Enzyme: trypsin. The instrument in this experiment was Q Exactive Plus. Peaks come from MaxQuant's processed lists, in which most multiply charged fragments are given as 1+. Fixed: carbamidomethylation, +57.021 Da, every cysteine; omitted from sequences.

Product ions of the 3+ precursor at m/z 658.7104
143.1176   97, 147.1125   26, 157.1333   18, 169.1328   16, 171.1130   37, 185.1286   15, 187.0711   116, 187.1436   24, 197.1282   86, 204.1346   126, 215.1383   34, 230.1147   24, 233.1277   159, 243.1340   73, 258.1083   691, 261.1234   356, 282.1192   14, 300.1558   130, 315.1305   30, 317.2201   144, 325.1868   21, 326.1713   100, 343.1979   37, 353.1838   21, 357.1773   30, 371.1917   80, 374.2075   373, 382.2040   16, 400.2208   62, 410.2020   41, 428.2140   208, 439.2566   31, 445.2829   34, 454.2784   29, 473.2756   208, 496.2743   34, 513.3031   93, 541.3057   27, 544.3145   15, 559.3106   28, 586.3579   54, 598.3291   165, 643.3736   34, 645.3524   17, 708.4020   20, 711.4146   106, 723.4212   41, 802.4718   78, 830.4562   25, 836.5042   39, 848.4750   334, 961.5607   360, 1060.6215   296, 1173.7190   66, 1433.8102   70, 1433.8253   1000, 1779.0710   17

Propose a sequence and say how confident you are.
1. AGELGIPYLVIHLGSHLGK | 0.99

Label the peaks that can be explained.
1433.83 (y13), 258.11 (b3), 374.21 (int(IPY)), 961.56 (y9), 261.12 (int(PY)), 848.48 (y8), 1060.62 (y10), 428.21 (b5), 473.28 (int(PYLV)), 598.33 (y6), 233.13 (int(PY-28)), 317.22 (y3), 300.16 (int(GEL)), 204.13 (y2), 187.07 (int(GE)), 711.41 (y7), 143.12 (int(LG-28)), 513.30 (a6), 371.19 (b4), 802.47 (y15^2), 243.13 (int(EL)), 1433.81 (b14), 1173.72 (y11), 400.22 (a5), 586.36 (int(PYLVI)), 410.20 (b5-18), 723.42 (int(PYLVIH)), 343.20 (a4), 171.11 (int(LG)), 215.14 (int(EL-28)), 357.18 (int(GELG)), 454.28 (y4), 541.31 (b6), 147.11 (y1), 830.46 (y8-18), 230.11 (a3), 353.18 (b4-18), 708.40 (b14-18^2), 282.12 (int(GSH))

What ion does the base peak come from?
That peak, m/z 1433.8253, is y13: the last 13 residues (PYLVIHLGSHLGK), charge 1+.

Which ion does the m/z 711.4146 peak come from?
Peak at m/z 711.4146, assigned y7: the last 7 residues (LGSHLGK), charge 1+.